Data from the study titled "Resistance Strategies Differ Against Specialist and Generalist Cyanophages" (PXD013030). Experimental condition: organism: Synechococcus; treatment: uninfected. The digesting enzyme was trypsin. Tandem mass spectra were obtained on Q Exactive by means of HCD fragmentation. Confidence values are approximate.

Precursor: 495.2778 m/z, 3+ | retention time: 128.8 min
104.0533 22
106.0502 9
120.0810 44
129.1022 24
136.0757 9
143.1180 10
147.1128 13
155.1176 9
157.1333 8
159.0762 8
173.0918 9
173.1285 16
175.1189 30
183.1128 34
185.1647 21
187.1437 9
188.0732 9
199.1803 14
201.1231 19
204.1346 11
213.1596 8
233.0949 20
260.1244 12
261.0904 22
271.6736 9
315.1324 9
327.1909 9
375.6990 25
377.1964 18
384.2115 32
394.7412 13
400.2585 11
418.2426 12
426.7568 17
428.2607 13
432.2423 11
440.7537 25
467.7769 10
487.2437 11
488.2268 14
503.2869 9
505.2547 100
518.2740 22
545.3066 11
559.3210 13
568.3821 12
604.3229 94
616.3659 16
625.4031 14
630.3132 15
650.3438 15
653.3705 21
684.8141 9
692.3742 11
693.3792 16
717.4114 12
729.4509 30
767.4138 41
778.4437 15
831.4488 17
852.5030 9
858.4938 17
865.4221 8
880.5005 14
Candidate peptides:
1) TGRLPQNLVQAMR (99%)
Mods: none
Error: +1.8 ppm
Intensity explained: 48%
Backbone bonds with an ion: 8 of 12
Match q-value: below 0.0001
Order not fixed by the main ion series: T1-G2, R3-L4, P5-Q6, A11-M12
Peak identities:
104.0533 22 imm. M
106.0502 9 ?
120.0810 44 ?
129.1022 24 ?
136.0757 9 ?
143.1180 10 ?
147.1128 13 ?
155.1176 9 ?
157.1333 8 ?
159.0762 8 b2
173.0918 9 ?
173.1285 16 ?
175.1189 30 y1
183.1128 34 ?
185.1647 21 internal-LV-CO
187.1437 9 ?
188.0732 9 ?
199.1803 14 ?
201.1231 19 ?
204.1346 11 ?
213.1596 8 internal-LV
233.0949 20 ?
260.1244 12 ?
261.0904 22 ?
271.6736 9 ?
315.1324 9 ?
327.1909 9 b6++
375.6990 25 b7-NH3++
377.1964 18 y3
384.2115 32 b7++
394.7412 13 ?
400.2585 11 ?
418.2426 12 ?
426.7568 17 ?
428.2607 13 b4
432.2423 11 b8-NH3++
440.7537 25 b8++
467.7769 10 ?
487.2437 11 y4-H2O
488.2268 14 y4-NH3
503.2869 9 ?
505.2547 100 y4
518.2740 22 ?
545.3066 11 b10-H2O++
559.3210 13 ?
568.3821 12 ?
604.3229 94 y5
616.3659 16 ?
625.4031 14 ?
630.3132 15 ?
650.3438 15 ?
653.3705 21 b6
684.8141 9 ?
692.3742 11 ?
693.3792 16 ?
717.4114 12 y6
729.4509 30 ?
767.4138 41 b7
778.4437 15 ?
831.4488 17 y7
852.5030 9 a8
858.4938 17 ?
865.4221 8 ?
880.5005 14 b8